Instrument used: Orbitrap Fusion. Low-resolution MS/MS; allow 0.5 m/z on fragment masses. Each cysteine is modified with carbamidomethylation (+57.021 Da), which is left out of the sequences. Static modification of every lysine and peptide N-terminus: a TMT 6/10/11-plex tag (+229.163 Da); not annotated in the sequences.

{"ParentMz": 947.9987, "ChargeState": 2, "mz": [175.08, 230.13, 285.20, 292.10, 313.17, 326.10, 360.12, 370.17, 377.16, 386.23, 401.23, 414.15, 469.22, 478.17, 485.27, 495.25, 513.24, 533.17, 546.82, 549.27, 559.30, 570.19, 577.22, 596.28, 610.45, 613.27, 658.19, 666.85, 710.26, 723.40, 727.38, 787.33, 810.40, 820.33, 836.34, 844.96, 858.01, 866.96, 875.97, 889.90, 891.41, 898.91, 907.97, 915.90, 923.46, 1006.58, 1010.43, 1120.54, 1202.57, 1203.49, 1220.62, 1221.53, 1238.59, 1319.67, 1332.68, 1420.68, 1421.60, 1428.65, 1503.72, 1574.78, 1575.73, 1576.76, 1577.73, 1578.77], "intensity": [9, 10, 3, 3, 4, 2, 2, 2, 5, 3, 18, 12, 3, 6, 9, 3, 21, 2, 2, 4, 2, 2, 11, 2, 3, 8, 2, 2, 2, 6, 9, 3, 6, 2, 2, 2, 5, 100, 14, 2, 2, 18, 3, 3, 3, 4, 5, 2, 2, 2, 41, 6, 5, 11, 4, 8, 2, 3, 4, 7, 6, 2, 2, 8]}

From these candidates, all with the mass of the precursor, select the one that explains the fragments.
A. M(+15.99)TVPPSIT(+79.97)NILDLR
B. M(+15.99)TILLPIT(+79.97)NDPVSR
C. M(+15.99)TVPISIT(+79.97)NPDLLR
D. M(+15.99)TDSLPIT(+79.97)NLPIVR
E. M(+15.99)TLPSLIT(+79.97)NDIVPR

C, peptide M(+15.99)TVPISIT(+79.97)NPDLLR. Matched fragment ions of the b and y series: 6 for A, 4 for B, 10 for C, 3 for D and 4 for E.

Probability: 90%
Other possibilities: M(+15.99)TVPIS(+79.97)ITNPDLLR (10%)
Labelled peaks (best match):
y1+: 175.08
b1+: 377.16
y3+: 401.23
b2+: 478.17
a3+: 549.27
b3-H2O+: 559.30
b3+: 577.22
y5-NH3+: 596.28
y5+: 613.27
y6+: 727.38
b5+: 787.33
y7-H3PO4+: 810.40
y7-NH3+: 891.41
prec-H3PO4++: 898.91
y8-H3PO4+: 923.46
y9-H3PO4+: 1010.43
y10-H2O+: 1203.49
y11-H3PO4+: 1220.62
y12-H3PO4+: 1319.67
y13-H3PO4+: 1420.68
y13-H3PO4+ isotope: 1421.60